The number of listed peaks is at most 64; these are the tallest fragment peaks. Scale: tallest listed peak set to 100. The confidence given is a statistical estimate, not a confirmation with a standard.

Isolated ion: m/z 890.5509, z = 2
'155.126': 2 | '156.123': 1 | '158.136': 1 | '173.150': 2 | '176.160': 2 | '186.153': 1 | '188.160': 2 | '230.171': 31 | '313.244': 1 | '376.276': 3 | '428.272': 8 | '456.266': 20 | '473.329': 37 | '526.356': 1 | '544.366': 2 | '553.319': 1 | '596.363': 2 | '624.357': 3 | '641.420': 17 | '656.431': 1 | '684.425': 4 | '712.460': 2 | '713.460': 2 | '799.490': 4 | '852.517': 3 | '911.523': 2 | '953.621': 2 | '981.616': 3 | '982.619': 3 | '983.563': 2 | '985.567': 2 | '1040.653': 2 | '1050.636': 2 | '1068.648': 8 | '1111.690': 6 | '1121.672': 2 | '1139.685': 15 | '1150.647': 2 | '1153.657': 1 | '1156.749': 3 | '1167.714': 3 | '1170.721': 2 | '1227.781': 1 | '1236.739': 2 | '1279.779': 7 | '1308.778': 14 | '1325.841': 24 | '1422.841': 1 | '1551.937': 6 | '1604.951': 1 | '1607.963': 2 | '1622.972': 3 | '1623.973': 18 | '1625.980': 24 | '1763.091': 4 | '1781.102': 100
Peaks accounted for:
376.276	y1+
473.329	y2+
544.366	y3+
641.420	y4+
712.460	y5+
799.490	y6+
1156.749	y7+
1227.781	y8+
456.266	b2+
553.319	b3+
624.357	b4+
981.616	b5+
1068.648	b6+
1139.685	b7+
1236.739	b8+
526.356	y3-H2O+
1050.636	b6-H2O+
1121.672	b7-H2O+
428.272	a2+
596.363	a4+
953.621	a5+
1040.653	a6+
1111.690	a7+
684.425	internal PAK[TMT6plex]SA
230.171	intact tag
982.619	b5+ isotope
Interpretation: [TMT6plex]-PEPAK[TMT6plex]SAPAPK[TMT6plex] (0.99)
Elemental formula: C73[13C]12H141N16[15N]3O21 | Theoretical neutral mass: 1779.0863 Da | Mass error: +0.5 ppm | Share of listed intensity explained: 44% | Bond coverage: 9 of 10 | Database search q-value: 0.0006 | Observed mass: 1779.087 Da

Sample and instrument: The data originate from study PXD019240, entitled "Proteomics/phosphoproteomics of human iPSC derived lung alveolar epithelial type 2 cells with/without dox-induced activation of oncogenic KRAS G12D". Sample species: Homo sapiens. Sample conditions: strain: iPSC line with NKX2-1 GFP and SFTPC tdTomato reporters; material: iPSC-derived alveolar epithelial type 2 cells; genotype: doxycycline-inducible KRAS G12D in AAVS1; extract: whole proteome; tmt mix: doxycycline vs vehicle. Digestion protease: trypsin. Recorded on Q Exactive HF-X. Multiply charged fragments may be listed at their singly charged m/z, since the data were charge-deconvoluted.